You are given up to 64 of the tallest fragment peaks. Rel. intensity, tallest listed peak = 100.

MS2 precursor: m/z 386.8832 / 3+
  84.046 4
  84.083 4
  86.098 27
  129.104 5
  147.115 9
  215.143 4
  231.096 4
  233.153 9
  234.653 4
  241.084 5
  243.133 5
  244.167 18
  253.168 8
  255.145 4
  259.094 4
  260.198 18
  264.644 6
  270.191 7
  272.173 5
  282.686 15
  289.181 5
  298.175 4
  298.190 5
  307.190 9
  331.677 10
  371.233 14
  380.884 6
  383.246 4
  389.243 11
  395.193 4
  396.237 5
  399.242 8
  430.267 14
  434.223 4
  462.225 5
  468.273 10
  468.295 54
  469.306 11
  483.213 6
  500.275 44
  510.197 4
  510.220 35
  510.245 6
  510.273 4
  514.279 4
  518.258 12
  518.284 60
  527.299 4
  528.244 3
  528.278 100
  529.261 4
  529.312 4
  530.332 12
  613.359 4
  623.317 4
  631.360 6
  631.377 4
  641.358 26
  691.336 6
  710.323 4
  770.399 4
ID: LREEIEELK
ID confidence: 99%
Chemical formula: C50H87N13O18
Mass error: -1.2 ppm
Bonds covered: 7 of 8
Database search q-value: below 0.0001
Protein match: General vesicular transport factor p115 (USO1, O60763)
Order not fixed by the main ion series: L1-R2
Matched peaks: 147.115 (y1), 260.198 (y2), 389.243 (y3), 518.284 (y4), 631.360 (y5), 270.191 (b2), 399.242 (b3), 528.278 (b4), 264.644 (b4++), 641.358 (b5), 770.399 (b6), 129.104 (y1-H2O), 371.233 (y3-H2O), 500.275 (y4-H2O), 613.359 (y5-H2O), 514.279 (y8-H2O++), 253.168 (b2-NH3), 510.273 (b4-H2O), 380.884 (precursor-H2O+++), 231.096 (internal EE-CO), 241.084 (internal EE-H2O), 243.133 (internal EI), 259.094 (internal EE), 84.046 (imm(E-H2O)), 86.098 (imm(L/I))

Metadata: Derived from Homo sapiens. Cleavage enzyme: trypsin. Data were collected on TripleTOF 5600.